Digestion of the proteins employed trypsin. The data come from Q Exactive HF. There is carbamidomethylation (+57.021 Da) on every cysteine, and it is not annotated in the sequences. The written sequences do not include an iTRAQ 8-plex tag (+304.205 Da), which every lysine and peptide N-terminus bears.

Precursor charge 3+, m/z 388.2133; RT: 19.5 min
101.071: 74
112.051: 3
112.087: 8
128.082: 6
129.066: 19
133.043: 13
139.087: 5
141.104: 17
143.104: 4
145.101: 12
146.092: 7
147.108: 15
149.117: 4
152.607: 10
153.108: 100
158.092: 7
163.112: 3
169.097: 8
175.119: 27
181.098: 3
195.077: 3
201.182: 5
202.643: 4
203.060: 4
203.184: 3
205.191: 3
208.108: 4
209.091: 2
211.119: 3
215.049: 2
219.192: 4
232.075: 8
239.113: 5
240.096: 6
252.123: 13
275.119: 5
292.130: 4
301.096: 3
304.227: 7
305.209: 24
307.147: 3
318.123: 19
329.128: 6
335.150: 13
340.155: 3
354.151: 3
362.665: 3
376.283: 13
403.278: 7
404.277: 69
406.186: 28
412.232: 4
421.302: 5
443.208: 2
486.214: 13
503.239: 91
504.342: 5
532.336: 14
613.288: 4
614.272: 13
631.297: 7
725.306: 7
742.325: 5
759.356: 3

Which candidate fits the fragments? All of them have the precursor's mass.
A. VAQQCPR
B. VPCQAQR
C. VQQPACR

Option C: VQQPACR.

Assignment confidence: 0.99
Peaks accounted for: 503.239: y4 | 101.071: Q immonium | 404.277: b1 | 406.186: y3 | 175.119: y1 | 318.123: y2-17 | 141.104: PA-28 internal | 532.336: b2 | 376.283: a1 | 486.214: y4-17 | 614.272: y5-17 | 335.150: y2 | 252.123: y4^2 | 133.043: C(cam) immonium | 169.097: PA internal | 232.075: AC internal | 112.087: R-17 immonium | 631.297: y5 | 158.092: y1-17 | 329.128: PAC internal | 742.325: y6-17 | 504.342: a2 | 759.356: y6